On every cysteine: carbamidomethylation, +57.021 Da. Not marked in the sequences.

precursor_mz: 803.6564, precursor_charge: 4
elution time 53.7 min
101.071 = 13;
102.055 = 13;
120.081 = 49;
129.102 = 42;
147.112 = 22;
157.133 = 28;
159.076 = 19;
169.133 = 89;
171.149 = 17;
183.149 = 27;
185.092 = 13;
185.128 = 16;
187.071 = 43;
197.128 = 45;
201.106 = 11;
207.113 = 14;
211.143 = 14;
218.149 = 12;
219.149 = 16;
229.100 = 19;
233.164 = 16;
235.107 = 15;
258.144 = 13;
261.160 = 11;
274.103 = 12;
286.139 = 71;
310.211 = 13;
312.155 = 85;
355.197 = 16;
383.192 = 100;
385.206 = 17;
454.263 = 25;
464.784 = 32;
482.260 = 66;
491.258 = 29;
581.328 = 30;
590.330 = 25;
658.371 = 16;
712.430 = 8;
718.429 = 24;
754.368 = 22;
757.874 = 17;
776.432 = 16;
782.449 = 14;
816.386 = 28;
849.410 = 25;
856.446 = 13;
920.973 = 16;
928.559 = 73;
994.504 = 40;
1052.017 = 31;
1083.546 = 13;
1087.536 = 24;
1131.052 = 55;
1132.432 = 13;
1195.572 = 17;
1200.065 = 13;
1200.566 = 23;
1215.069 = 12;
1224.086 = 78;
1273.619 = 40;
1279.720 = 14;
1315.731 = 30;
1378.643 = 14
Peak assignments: int(APVD) at 383.192, int(PV-CO) at 169.133, int(PVD) at 312.155, y22^2 at 1224.086, y8 at 928.559, int(VDA) at 286.139, int(PVDAV) at 482.260, y20^2 at 1131.052, immonium F at 120.081, int(PV) at 197.128, int(DA) at 187.071, y1-H2O at 129.102, y17^2 at 994.504, y23^2 at 1273.619, y8^2 at 464.784, y18^2 at 1052.017, int(PVDAVV) at 581.328, y12 at 1315.731, y4 at 491.258, y22^3 at 816.386, a2 at 157.133, int(PI-CO) at 183.149, y5 at 590.330, y23^3 at 849.410, y19^2 at 1087.536, y6 at 718.429, y20^3 at 754.368, y1 at 147.112, int(SA) at 159.076, y21^2 at 1195.572, int(VDAV) at 385.206, b2 at 185.128, y14^2 at 776.432, y12^2 at 658.371, y16^2 at 920.973, int(PI) at 211.143, y15^2 at 856.446, immonium E at 102.055, int(VTG) at 258.144, immonium Q at 101.071, y2 at 218.149, y22-H2O^2 at 1215.069, int(GES) at 274.103
Ranking:
1. LAPVDAVVGESADFECHVTGTQPIKVSWAK | 99%
Precursor error: -1.7 ppm; Backbone bonds with an ion: 18 of 29; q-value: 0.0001; Protein match: Titin (TTN, Q8WZ42); Protein positions: 9086-9115; Precursor neutral mass: 3210.596 Da; Order not fixed by the main ion series: L1-A2, P3-V7, H17-V18, T19-Q22, P23-I24, S27-W28

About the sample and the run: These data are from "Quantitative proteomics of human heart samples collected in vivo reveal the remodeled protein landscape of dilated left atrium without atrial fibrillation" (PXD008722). Source species: Homo sapiens. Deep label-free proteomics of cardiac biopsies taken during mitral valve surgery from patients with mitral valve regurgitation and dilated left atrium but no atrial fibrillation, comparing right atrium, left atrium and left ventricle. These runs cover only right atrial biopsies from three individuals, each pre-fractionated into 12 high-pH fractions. Sample conditions: material: right atrium biopsy; clinical group: mitral valve regurgitation; fraction: 2. The protease here was trypsin. Setup: Q Exactive, HCD.